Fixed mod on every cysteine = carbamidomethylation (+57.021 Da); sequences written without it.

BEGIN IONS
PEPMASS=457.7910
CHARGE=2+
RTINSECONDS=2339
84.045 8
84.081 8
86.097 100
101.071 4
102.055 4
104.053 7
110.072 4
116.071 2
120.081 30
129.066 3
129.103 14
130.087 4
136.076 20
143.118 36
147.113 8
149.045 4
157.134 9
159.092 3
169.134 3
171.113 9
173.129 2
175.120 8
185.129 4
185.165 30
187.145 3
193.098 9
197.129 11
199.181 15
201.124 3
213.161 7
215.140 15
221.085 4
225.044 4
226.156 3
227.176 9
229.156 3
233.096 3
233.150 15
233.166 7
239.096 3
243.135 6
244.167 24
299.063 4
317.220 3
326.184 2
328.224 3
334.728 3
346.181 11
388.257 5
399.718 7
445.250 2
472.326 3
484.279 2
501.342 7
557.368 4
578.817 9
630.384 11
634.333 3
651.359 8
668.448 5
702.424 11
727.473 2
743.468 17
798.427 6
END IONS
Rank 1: IVTMLIPK
ID confidence: 75%
Also possible: AVLELAGLK isolated at M+1, 5%
More than one sequence is compatible with the scan.
Neutral mass: 913.567 Da
Peak annotations, assuming the first: 147.113 [y1]; 244.167 [y2]; 702.424 [y6]; 213.161 [b2]; 445.250 [b4]; 129.103 [y1-H2O]; 130.087 [y1-NH3]; 226.156 [y2-H2O]; 185.165 [a2]; 346.181 [TML internal]; 84.081 [imm(K-NH3)]; 86.097 [imm(L/I)]; 104.053 [imm(M)]

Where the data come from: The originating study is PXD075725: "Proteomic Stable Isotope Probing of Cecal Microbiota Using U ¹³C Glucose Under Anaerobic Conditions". Sample details: organism: mouse cecal microbiota; treatment: 100% U-13C glucose labelling; medium: deoxygenated M9 medium with 0.3 g/L sodium thioglycolate; setting: anaerobic incubation. Proteins were cut into peptides with trypsin. MS/MS on Orbitrap Fusion Lumos, fragmentation by HCD.